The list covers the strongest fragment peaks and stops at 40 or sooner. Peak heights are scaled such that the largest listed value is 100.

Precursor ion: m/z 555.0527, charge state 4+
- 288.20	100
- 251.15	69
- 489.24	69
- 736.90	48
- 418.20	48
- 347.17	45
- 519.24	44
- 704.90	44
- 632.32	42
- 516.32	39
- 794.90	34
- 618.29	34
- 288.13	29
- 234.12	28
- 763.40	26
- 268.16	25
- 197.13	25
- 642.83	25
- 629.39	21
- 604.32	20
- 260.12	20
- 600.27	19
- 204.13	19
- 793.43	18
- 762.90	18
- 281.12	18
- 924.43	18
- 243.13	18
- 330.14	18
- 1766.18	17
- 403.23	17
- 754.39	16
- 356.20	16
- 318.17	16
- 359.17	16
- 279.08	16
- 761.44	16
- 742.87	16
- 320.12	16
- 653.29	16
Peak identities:
288.20 y2+ +IR
403.23 y3+ +D
516.32 y4+ +L
629.39 y5+ +I
736.90 y12++
793.43 y13++ +L
519.24 b4+
260.12 b4++
632.32 b5+ +L
794.90 b13++
704.90 y12-CH4SO++
761.44 y13-CH4SO++
604.32 a5+
Sequence: RM[Oxidation]SQLLSM[Oxidation]RPDLQILDIR
Assignment confidence: 90%
Modified residues: oxidation on M2 and oxidation on M8; Theoretical neutral mass: 2216.1769 Da; Error: +2.1 ppm; Cleavages seen: 7 of 17; From protein: Porphobilinogen deaminase (hemC, Q8KCJ4); Location: 131-148; Species: Chlorobaculum tepidum; Neutral mass: 2216.182 Da; Residues the ladder does not order: R1-Q4, S7-Q13, I17-R18

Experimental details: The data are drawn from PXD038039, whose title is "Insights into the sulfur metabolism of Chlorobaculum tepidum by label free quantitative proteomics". Derived from Chlorobaculum tepidum TLS. Sample details: material: whole cell lysate; time: 40 hours post incubation. Enzyme: trypsin. Frag. method: HCD.